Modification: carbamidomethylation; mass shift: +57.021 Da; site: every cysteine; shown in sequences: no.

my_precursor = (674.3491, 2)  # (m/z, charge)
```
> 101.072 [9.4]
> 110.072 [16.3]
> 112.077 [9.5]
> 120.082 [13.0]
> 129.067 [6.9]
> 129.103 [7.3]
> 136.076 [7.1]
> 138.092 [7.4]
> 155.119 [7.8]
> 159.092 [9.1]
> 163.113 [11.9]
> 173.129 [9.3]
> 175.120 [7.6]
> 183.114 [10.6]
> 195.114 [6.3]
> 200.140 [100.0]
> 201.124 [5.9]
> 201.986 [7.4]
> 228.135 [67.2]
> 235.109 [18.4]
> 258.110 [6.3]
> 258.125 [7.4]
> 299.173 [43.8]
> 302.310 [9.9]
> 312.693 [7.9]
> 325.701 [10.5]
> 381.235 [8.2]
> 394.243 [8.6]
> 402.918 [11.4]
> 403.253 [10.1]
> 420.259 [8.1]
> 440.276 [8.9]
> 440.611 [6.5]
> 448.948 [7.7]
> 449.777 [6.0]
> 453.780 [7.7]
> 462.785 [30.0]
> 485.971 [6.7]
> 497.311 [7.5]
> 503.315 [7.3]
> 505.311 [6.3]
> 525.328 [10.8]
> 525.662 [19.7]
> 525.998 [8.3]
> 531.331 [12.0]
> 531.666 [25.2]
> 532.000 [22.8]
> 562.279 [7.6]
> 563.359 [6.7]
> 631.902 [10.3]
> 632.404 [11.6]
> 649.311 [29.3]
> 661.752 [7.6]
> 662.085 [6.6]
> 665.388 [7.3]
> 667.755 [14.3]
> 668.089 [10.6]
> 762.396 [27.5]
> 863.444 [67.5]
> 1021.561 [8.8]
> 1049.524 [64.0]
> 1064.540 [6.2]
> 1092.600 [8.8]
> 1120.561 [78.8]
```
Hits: {"NIAWTLSNLCR": "99%"}
PTMs: only the fixed ones
Error: +5.3 ppm
Share of listed intensity explained: 52%
Backbone bonds with an ion: 7 of 10
Source protein: Importin subunit alpha-8 (KPNA7, C1JZ66)
Location: 215-225
Protein's organism: Bos taurus
Order not fixed by the main ion series: N1-I2, N8-C10
Ion assignments: [(159.092, "immonium W"), (173.129, "int(LS-CO)"), (175.120, "y_1"), (183.114, "int(LS-H2O)"), (200.140, "a_2"), (201.124, "int(LS)"), (228.135, "b_2"), (258.125, "int(AW)"), (299.173, "b_3"), (562.279, "y_4"), (649.311, "y_5"), (762.396, "y_6"), (863.444, "y_7"), (1049.524, "y_8"), (1120.561, "y_9")]

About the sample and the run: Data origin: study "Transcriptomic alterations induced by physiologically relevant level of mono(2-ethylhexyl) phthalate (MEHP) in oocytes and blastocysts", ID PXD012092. Organism of origin: Bos taurus. Pooled oocytes lysed in 8 M urea, reduced, alkylated, trypsin digested, desalted on Oasis HLB; nanoAcquity UPLC with a T3 HSS C18 column and a 155 min gradient; Q Exactive HF, DDA Top20. Recorded for this sample: material: in vitro matured oocytes (pool of 200). Proteolysis was carried out with trypsin.